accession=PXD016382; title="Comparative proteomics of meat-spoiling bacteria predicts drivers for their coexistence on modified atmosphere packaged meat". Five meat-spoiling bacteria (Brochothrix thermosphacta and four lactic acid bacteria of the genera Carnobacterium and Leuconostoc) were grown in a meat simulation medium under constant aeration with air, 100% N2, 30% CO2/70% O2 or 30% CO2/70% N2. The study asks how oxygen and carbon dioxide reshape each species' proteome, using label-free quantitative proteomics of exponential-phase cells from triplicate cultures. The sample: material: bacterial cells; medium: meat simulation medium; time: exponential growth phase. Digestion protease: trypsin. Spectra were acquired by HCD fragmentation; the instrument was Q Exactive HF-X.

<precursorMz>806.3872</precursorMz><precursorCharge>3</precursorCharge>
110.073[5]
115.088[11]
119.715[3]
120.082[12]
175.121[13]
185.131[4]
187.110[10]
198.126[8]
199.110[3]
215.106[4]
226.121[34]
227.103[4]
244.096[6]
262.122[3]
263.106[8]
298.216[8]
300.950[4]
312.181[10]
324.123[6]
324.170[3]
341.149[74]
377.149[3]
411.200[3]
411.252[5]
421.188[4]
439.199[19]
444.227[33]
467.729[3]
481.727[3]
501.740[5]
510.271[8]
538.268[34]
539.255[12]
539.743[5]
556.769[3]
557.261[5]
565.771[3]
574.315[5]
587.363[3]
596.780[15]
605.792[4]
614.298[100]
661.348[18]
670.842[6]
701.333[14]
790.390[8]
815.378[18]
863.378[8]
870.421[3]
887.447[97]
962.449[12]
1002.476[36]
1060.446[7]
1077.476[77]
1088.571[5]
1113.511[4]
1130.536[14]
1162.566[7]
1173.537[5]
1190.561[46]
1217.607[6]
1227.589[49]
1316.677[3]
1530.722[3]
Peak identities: y1 +R (175.121) | y2 +H (312.181) | y3 +V (411.252) | y4 +Y (574.315) | y5 +S (661.348) | y6 +E (790.390) | y7 +P (887.447) | y7^2 (444.227) | y8 +D (1002.476) | y8^2 (501.740) | y9 +Q (1130.536) | y9^2 (565.771) | y10 +P (1227.589) | y10^2 (614.298) | y11^2 +I (670.842) | b2 +DV (215.106) | b4 +SH (439.199) | b5 +V (538.268) | b6 +Y (701.333) | b7 +N (815.378) | b8 +F (962.449) | b8^2 (481.727) | b9 +D (1077.476) | b10 +I (1190.561) | y7-17 (870.421) | y9-17 (1113.511) | y9-18^2 (556.769) | y9-17^2 (557.261) | b4-18 (421.188) | b9-17 (1060.446) | b10-17 (1173.537) | a2 (187.110) | a4 (411.200) | a5 (510.271) | a10 (1162.566) | int(PQ-28) (198.126) | int(PE-28) (199.110) | int(PQ) (226.121) | int(PE) (227.103) | int(QD) (244.096) | int(NF) (262.122) | int(FD) (263.106) | int(VSH) (324.170) | int(PQD) (341.149) | int(NFD) (377.149) | immonium H (110.073) | immonium F (120.082)
ID: DVSHVYNFDIPQDPESYVHR
Assignment confidence: 99%
Other candidates: -
Molecular formula: C108H153N29O35
Theoretical neutral mass: 2416.1084 Da
Precursor error: +13.0 ppm
Intensity explained: 89%
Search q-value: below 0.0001
Measured neutral mass: 2416.140 Da
Residues the ladder does not order: D1-V2, S3-H4